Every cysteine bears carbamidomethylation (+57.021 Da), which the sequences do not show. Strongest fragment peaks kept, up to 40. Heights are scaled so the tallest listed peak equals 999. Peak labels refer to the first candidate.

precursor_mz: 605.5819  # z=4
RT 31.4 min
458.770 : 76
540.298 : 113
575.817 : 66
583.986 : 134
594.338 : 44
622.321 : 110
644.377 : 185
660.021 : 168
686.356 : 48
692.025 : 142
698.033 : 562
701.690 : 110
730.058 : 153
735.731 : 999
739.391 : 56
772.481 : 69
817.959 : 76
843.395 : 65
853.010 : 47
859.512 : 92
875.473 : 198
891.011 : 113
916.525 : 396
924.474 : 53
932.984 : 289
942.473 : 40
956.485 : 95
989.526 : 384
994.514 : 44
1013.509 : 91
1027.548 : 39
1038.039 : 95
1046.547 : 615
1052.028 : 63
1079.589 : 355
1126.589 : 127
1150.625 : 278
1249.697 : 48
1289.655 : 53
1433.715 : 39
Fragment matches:
644.377,y5
772.481,y6
859.512,y7
916.525,y8
458.770,y8++
1079.589,y9
540.298,y9++
1150.625,y10
575.817,y10++
1249.697,y11
817.959,y14++
875.473,y15++
583.986,y15+++
932.984,y16++
622.321,y16+++
989.526,y17++
660.021,y17+++
1046.547,y18++
698.033,y18+++
735.731,y19+++
1038.039,y18-NH3++
924.474,b8-NH3
Proposed peptides:
1. TIINLDDRTQVAYGSKNEIIR (prob. 0.99)
Formula: C104H175N31O35 | Calculated monoisotopic mass: 2418.2867 Da | Explained intensity: 80% | Bonds covered: 13 of 20 | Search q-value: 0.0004 | Observed mass: 2418.298 Da | Order taken from the database: T1-I2, R8-Q10, N17-R21

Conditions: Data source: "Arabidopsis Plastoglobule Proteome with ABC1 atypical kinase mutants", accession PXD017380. The specimen is from Arabidopsis thaliana. Sample details: strain: Col-0; time: 2.5 weeks growth; medium: soil, 16 hour photoperiod. Proteins were proteolysed with trypsin. The instrument was Q Exactive.